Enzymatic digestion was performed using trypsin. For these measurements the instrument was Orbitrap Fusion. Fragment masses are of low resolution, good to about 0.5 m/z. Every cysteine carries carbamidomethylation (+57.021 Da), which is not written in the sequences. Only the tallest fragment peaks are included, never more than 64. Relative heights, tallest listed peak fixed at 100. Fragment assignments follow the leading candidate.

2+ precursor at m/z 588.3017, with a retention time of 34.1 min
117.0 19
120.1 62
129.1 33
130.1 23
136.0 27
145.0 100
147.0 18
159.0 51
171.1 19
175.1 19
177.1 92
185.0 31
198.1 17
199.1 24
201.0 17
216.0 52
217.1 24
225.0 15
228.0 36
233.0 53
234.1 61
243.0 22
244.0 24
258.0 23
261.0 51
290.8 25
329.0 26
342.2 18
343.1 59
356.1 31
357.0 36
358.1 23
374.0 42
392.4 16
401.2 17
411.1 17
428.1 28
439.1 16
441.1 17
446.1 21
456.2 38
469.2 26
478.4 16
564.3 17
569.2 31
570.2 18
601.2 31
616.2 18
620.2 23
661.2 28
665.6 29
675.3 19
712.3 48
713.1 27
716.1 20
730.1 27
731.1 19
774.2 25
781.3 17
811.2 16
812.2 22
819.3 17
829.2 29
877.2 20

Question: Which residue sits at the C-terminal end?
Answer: Alanine [A].

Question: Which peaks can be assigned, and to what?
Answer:
ion	m/z
y2	177.1
y3	234.1
y5	446.1
b2	261.0
b3	374.0
b5	601.2
b6	730.1
b7	829.2
y4-H2O	329.0
y5-H2O	428.1
b2-H2O	243.0
b3-H2O	356.1
b4-H2O	469.2
b6-H2O	712.3
b7-NH3	812.2
a2	233.0
b6-H2O isotope	713.1

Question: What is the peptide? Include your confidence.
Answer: EMILNEVLGSA - confident

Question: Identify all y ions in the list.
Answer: y2, y3 and y5.

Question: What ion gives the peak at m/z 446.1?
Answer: The signal at m/z 446.1 corresponds to y5, namely the last 5 residues (VLGSA), charge 1+.

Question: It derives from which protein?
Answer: Protein diaphanous (dia, P48608, Drosophila melanogaster), residues 1081 to 1091 (other genes whose proteins hold it: 1).

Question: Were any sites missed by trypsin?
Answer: No site was missed.